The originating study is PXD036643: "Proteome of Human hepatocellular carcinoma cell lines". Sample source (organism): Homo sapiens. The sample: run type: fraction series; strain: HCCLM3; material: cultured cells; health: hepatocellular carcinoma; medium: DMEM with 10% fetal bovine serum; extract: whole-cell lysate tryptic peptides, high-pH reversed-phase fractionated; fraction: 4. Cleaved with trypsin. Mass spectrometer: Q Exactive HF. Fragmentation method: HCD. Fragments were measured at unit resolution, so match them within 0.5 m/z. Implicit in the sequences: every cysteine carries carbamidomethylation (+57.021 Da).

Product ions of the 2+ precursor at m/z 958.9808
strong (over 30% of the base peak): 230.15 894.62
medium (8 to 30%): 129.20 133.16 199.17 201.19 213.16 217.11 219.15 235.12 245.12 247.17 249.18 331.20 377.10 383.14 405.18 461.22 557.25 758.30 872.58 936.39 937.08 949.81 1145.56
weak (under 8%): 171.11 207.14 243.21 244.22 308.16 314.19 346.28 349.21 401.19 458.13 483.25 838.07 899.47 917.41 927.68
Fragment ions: 133.16 is y1, 230.15 is y2, 331.20 is y3, 247.17 is b2, 346.28 is b3, 461.22 is b4, 917.41 is b8, 1145.56 is b10, 213.16 is y2-NH3, 314.19 is y3-NH3, 899.47 is b8-H2O, 219.15 is a2, 949.81 is precursor-H2O(2+)
Best candidate: FVVDVDKNIDINDVTPN
Match probability: 99%
Chemical formula: C84H133N21O30
Matched intensity: 45%
Backbone bonds with an ion: 8 of 16
From protein: 26S proteasome regulatory subunit 8 (PSMC5, P62195)
Location: 95-111
Protein's organism: Homo sapiens
Measured neutral mass: 1915.947 Da
Termini: one end was not made by the enzyme
Residues the ladder does not order: F1-V2, V5-N8, I9-D10, I11-V14